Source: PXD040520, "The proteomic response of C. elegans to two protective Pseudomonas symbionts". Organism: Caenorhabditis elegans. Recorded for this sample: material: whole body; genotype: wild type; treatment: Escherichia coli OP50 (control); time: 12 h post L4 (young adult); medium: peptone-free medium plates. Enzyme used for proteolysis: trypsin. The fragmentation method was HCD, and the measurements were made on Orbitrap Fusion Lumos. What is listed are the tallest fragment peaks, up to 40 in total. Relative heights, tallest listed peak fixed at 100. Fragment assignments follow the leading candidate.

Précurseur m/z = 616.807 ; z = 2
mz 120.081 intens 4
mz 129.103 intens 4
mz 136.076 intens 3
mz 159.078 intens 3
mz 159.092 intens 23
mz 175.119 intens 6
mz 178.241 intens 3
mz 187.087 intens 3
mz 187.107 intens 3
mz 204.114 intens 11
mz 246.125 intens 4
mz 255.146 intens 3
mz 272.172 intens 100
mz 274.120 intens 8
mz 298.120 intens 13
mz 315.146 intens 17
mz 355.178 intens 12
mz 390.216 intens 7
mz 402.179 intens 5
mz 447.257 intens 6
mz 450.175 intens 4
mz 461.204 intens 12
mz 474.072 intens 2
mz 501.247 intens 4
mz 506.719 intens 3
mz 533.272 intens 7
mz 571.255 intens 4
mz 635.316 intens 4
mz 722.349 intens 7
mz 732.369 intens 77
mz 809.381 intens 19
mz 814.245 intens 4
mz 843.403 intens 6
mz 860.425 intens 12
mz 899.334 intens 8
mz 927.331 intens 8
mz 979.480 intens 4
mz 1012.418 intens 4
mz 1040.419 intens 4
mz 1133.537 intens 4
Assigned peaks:
175.12	y1 +R
272.17	y2 +P
635.32	y5 +FTD
732.37	y6 +P
860.43	y7 +Q
1133.54	y9 +SW
187.11	b2 +VS
501.25	b4 +WQ
255.15	y2-NH3
843.40	y7-NH3
355.18	b3-H2O
246.13	int(SW-CO)
274.12	int(SW)
315.15	int(WQ)
402.18	int(SWQ)
461.20	int(PFTD)
120.08	immonium F
159.09	immonium W
Peptide call: VSWQPFTDPR
Probability: 0.99
Next best: none found
Modifications: none; Molecular formula: C57H81N15O16; Bond coverage: 7 of 9; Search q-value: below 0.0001; From protein: Fibronectin type-III domain-containing protein (let-805, Q9UB28); Protein's organism: Caenorhabditis elegans; Measured neutral mass: 1231.599 Da